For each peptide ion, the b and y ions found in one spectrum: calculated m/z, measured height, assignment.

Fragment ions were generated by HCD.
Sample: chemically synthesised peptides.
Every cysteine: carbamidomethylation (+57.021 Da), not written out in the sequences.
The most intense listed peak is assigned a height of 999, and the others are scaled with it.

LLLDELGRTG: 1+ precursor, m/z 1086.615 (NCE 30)
227.175	130	b2
340.259	60	b3
390.210	80	y4
455.286	80	b4
503.294	270	y5
584.329	190	b5
632.336	999	y6
697.413	50	b6
747.363	50	y7
860.447	60	y8
910.536	210	b8
1011.583	80	b9

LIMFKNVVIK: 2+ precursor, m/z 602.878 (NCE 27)
147.113	229	y1
227.175	459	b2
260.197	164	y2
358.216	98	b3
359.265	33	y3
424.274	49	y7²⁺
473.283	33	b8²⁺
489.794	999	y8²⁺
505.284	33	b4
546.336	328	y9²⁺
572.377	115	y5
633.379	16	b5
700.472	180	y6
747.422	16	b6
846.491	115	b7
847.540	410	y7
945.559	213	b8
978.581	901	y8
1058.643	131	b9
1091.665	33	y9

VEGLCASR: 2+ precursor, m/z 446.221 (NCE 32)
175.119	50	y1
229.118	230	b2
247.113	30	y4²⁺
262.151	50	y2
286.140	110	b3
303.655	10	y5²⁺
333.188	100	y3
493.219	280	y4
606.303	70	y5
663.324	999	y6
792.367	340	y7

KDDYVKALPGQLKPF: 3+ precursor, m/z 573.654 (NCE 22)
166.086	20	y1
244.129	40	b2
263.139	629	y2
359.156	70	b3
375.195	10	b6²⁺
391.234	40	y3
393.729	999	y7²⁺
410.714	60	b7²⁺
450.271	80	y8²⁺
467.256	749	b8²⁺
485.790	10	y9²⁺
504.318	30	y4
515.782	60	b9²⁺
522.219	30	b4
544.293	30	b10²⁺
549.837	40	y10²⁺
599.371	20	y11²⁺
608.322	80	b11²⁺
621.288	180	b5
632.377	10	y5
664.864	130	b12²⁺
680.903	80	y12²⁺
689.398	60	y6
728.912	480	b13²⁺
738.417	100	y13²⁺
749.383	80	b6
786.451	619	y7
795.930	390	y14²⁺
820.420	50	b7
899.535	30	y8
933.504	250	b8
970.572	30	y9
1098.667	10	y10
1328.721	20	b12

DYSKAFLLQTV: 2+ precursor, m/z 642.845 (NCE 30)
118.086	180	y1
219.134	999	y2
279.098	180	b2
347.193	180	y3
366.130	60	b3
460.284	80	y8²⁺
469.753	90	b8²⁺
494.225	50	b4
533.782	40	b9²⁺
565.262	120	b5
584.306	170	b10²⁺
712.330	190	b6
825.414	529	b7
919.561	20	y8
938.498	400	b8
1006.593	90	y9
1066.557	210	b9
1167.604	20	b10

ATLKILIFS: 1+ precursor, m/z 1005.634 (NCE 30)
173.092	130	b2
286.176	140	b3
414.271	290	b4
527.355	999	b5
640.439	889	b6
720.465	50	y6
753.523	470	b7
900.592	170	b8

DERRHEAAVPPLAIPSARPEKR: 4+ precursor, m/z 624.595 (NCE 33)
175.119	490	y1
279.143	30	b4²⁺
303.214	480	y2
347.673	30	b5²⁺
387.863	60	b10³⁺
412.194	90	b6²⁺
445.602	140	y12³⁺
447.712	90	b7²⁺
470.770	170	y8²⁺
477.953	490	y13³⁺
483.231	260	b8²⁺
527.312	80	y9²⁺
529.309	100	y4
532.765	609	b9²⁺
557.279	50	b4
562.830	150	y10²⁺
581.292	140	b10²⁺
619.372	130	y11²⁺
647.034	30	y18³⁺
656.357	120	b18³⁺
667.899	589	y12²⁺
686.360	300	b12²⁺
716.425	999	y13²⁺
721.879	539	b13²⁺
731.722	430	b20³⁺
765.959	60	y14²⁺
774.421	280	b21³⁺
778.421	140	b14²⁺
836.996	110	y16²⁺
940.532	130	y8
1064.523	70	b9

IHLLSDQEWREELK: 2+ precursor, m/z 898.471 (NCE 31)
147.113	50	y1
251.150	999	b2
260.197	90	y2
364.234	779	b3
389.239	20	y3
477.318	120	b4
518.282	30	y4
564.350	40	b5
660.315	20	y10²⁺
674.383	50	y5
679.377	80	b6
716.857	20	y11²⁺
768.876	190	b12²⁺
773.399	150	y12²⁺
807.436	20	b7
825.418	110	b13²⁺
841.928	320	y13²⁺
860.462	130	y6
936.479	40	b8
989.505	60	y7
1117.564	160	y8
1122.558	20	b9
1232.591	80	y9
1278.659	10	b10
1319.623	300	y10
1407.702	10	b11
1432.707	290	y11
1536.744	50	b12
1545.791	330	y12

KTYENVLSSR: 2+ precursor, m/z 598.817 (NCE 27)
175.119	45	y1
230.150	182	b2
349.183	182	y3
462.267	272	y4
522.256	45	b4
561.336	136	y5
675.378	363	y6
735.367	45	b6
804.421	318	y7
848.451	45	b7
967.484	863	y8
1068.532	999	y9